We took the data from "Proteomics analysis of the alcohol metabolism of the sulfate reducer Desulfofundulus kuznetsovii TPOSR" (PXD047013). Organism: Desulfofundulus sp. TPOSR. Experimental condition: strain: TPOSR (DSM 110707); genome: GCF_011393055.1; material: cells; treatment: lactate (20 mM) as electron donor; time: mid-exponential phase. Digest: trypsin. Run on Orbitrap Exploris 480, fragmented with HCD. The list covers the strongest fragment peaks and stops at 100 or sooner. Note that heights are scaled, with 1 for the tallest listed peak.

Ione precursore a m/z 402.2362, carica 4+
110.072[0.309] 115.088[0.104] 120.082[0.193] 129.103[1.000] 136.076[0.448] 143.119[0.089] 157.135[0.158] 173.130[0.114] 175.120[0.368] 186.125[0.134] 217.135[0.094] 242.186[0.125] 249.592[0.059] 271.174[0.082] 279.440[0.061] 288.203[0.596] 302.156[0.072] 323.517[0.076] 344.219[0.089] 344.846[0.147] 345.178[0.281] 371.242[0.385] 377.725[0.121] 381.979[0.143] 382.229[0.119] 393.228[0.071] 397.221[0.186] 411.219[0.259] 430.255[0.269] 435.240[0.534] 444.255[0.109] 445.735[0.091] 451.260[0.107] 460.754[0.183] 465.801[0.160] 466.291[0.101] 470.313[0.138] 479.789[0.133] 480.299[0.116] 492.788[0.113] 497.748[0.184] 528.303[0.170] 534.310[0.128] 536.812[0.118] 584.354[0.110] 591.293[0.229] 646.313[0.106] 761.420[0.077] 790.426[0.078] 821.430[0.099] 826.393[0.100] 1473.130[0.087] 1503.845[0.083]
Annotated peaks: 175.120 (y1 +R), 288.203 (y2 +L), 435.240 (y3 +M[+15.9949]), 534.310 (y4 +V), 242.186 (b2 +KL), 430.255 (b8++), 479.789 (b9++ +V), 536.812 (b10++ +N), 271.174 (y2-NH3), 371.242 (y3-CH4SO), 470.313 (y4-CH4SO), 584.354 (y5-CH4SO), 393.228 (b7-NH3++), 528.303 (b10-NH3++), 120.082 (immonium F)
Proposed peptide: KLTSKPFGVNVM[+15.9949]LR
Confidence: almost certain
Also possible: n/a
Chemical formula: C72H124N20O19S
Calculated mass: 1604.9072 Da
Mass error: +5.3 ppm
Matched intensity: 36%
Bonds covered: 7 of 13
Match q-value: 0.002
Protein: Probable nitronate monooxygenase (SAMN02745219_01236, A0A1M6EL38)
Position in protein: 41-54
Observed mass: 1604.916 Da